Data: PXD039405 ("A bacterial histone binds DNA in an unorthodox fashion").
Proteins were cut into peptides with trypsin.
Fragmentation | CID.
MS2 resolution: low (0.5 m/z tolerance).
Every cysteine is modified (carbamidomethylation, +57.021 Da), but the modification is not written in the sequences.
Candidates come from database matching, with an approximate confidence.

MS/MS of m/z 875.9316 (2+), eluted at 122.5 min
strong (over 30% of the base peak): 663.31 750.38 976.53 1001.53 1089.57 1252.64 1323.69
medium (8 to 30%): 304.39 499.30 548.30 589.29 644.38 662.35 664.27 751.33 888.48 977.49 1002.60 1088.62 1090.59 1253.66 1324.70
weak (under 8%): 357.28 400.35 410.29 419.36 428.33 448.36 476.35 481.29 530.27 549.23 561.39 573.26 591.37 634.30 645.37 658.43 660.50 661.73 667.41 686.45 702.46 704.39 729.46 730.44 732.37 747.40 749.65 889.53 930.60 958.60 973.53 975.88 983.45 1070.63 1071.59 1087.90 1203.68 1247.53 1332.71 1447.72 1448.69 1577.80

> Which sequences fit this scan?
- ADAGIAYIIISDEDER - 0.99

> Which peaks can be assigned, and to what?
304.39 is y(2) | 419.36 is y(3) | 548.30 is y(4) | 663.31 is y(5) | 750.38 is y(6) | 976.53 is y(8) | 1089.57 is y(9) | 1252.64 is y(10) | 1323.69 is y(11) | 428.33 is b(5) | 499.30 is b(6) | 662.35 is b(7) | 888.48 is b(9) | 1001.53 is b(10) | 1088.62 is b(11) | 1203.68 is b(12) | 1332.71 is b(13) | 1447.72 is b(14) | 530.27 is y(4)-H2O | 732.37 is y(6)-H2O | 958.60 is y(8)-H2O | 410.29 is b(5)-H2O | 481.29 is b(6)-H2O | 644.38 is b(7)-H2O | 1070.63 is b(11)-H2O | 400.35 is a(5) | 634.30 is a(7) | 549.23 is y(4) iso1 | 664.27 is y(5) iso1 | 751.33 is y(6) iso1 | 889.53 is b(9) iso1 | 977.49 is y(8) iso1 | 1002.60 is b(10) iso1 | 1090.59 is y(9) iso1 | 1253.66 is y(10) iso1 | 1324.70 is y(11) iso1 | 1448.69 is b(14) iso1

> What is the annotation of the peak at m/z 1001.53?
You are looking at b(10) at m/z 1001.53, which corresponds to the first 10 residues (ADAGIAYIII), charge 1+.

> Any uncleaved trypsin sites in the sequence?
No, none.

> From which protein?
VWFA domain-containing protein (B9G79_15300, A0A1Z3NBI4, Bdellovibrio bacteriovorus), residues 200 to 215.

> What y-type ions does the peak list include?
y2, y3, y4, y5, y6, y8, y9, y10 and y11.